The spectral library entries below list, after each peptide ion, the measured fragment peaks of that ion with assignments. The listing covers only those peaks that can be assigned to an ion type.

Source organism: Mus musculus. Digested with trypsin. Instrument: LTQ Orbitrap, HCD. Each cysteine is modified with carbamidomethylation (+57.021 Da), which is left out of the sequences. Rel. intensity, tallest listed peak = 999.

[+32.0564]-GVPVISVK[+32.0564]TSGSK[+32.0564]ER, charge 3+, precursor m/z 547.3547
* 157.108 = 21 [y1-H2O]
* 161.159 = 378 [a2]
* 169.134 = 168 [internal VP-CO]
* 175.119 = 216 [y1]
* 189.154 = 95 [b2]
* 197.129 = 163 [internal VP]
* 310.212 = 23 [internal PVI]
* 478.803 = 31 [y8++]
* 484.639 = 146 [y13+++]
* 528.334 = 56 [y9++]
* 563.339 = 24 [y10-NH3++]
* 571.852 = 179 [y10++]
* 619.389 = 47 [y11-H2O++]
* 619.888 = 47 [y11-H2O++ isotope]
* 628.394 = 453 [y11++]
* 656.466 = 51 [internal PVISVK[+32.0564]]
* 668.928 = 23 [y12-H2O++]
* 669.424 = 29 [y12-H2O++ isotope]
* 677.929 = 241 [y12++]
* 717.449 = 78 [y13-H2O++]
* 717.946 = 89 [y13-NH3++]
* 726.456 = 999 [y13++]
* 767.479 = 19 [y14-NH3++]
* 775.988 = 151 [y14++]
* 778.432 = 20 [y7-H2O]
* 796.445 = 125 [y7]
* 956.596 = 109 [y8]
* 1055.675 = 35 [y9]
* 1142.697 = 104 [y10]
* 1255.790 = 44 [y11]
Certainty: highly likely, 90%

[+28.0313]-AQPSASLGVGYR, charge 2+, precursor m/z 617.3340
* 136.075 = 24 [Imm-Y]
* 157.096 = 20 [internal GV]
* 158.092 = 39 [y1-NH3]
* 159.075 = 22 [internal SA]
* 167.081 = 60 [internal PS-H2O]
* 175.119 = 185 [y1]
* 185.091 = 30 [internal PS]
* 200.139 = 218 [a2]
* 228.134 = 173 [b2]
* 238.118 = 22 [internal PSA-H2O]
* 256.128 = 20 [internal PSA]
* 321.155 = 22 [y2-NH3]
* 343.161 = 30 [internal PSAS]
* 378.176 = 39 [y3-NH3]
* 395.202 = 19 [y3]
* 477.245 = 29 [y4-NH3]
* 495.260 = 24 [y10-NH3++]
* 513.267 = 22 [internal PSASLG]
* 534.267 = 24 [y5-NH3]
* 551.296 = 75 [y5]
* 664.373 = 43 [y6]
* 751.401 = 59 [y7]
* 804.426 = 20 [y8-H2O]
* 822.451 = 72 [y8]
* 909.478 = 120 [y9]
* 988.522 = 76 [y10-H2O]
* 989.510 = 39 [y10-NH3]
* 1006.532 = 999 [y10]
* 1116.581 = 136 [y11-H2O]
* 1117.567 = 282 [y11-NH3]
* 1134.589 = 575 [y11]
Certainty: highly likely, 90%